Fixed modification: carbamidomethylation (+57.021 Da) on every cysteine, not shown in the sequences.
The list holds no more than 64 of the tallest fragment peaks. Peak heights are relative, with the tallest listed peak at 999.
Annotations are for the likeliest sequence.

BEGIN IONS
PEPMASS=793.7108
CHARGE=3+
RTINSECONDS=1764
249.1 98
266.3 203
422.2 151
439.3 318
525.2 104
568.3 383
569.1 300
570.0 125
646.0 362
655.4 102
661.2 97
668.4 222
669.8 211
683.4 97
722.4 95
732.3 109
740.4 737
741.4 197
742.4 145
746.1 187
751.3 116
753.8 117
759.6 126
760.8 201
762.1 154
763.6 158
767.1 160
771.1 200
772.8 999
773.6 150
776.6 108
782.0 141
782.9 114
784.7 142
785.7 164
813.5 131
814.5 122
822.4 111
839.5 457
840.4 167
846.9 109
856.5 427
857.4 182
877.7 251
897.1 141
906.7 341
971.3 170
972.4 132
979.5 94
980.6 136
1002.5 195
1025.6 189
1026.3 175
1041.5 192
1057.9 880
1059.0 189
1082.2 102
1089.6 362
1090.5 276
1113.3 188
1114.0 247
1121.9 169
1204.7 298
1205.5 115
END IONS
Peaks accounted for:
  439.3 y4+
  568.3 y5+
  683.4 y6+
  740.4 y7+
  839.5 y8+
  1002.5 y9+
  1089.6 y10+
  1204.7 y11+
  669.8 y12++
  979.5 y18++
  1057.9 y20++
  1121.9 y21++
  266.3 b2+
  422.2 b4+
  668.4 b6+
  1041.5 b10+
  646.0 b12++
  771.1 b14++
  906.7 b17++
  1114.0 b21++
  722.4 y7-H2O+
  856.5 y16++ or b8+
  741.4 y7+ iso1
  840.4 y8+ iso1
  1090.5 y10+ iso1
  1205.5 y11+ iso1
Sequence: HQGVM[Oxidation]VGMGQK[Label:13C(6)]DSYVGDEAQSK[Label:13C(6)], 95%; else HQGVMVGM[Oxidation]GQK[Label:13C(6)]DSYVGDEAQSK[Label:13C(6)], 5%
Modified residues: oxidation on M5, a heavy SILAC label on K11 and a heavy SILAC label on K22
Molecular formula: C85[13C]12H155N29O36S2
Calculated mass: 2378.1034 Da
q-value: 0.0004
Residues whose order the peaks leave open: G3-V4, M5-V6, G7-Q10, A19-S21

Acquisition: The sample derives from Mus musculus. Experimental condition: treatment: pulsed SILAC heavy lysine diet. The proteins underwent trypsin digestion. MS2 fragmentation method: CID. Low-resolution MS/MS; allow 0.5 m/z on fragment masses.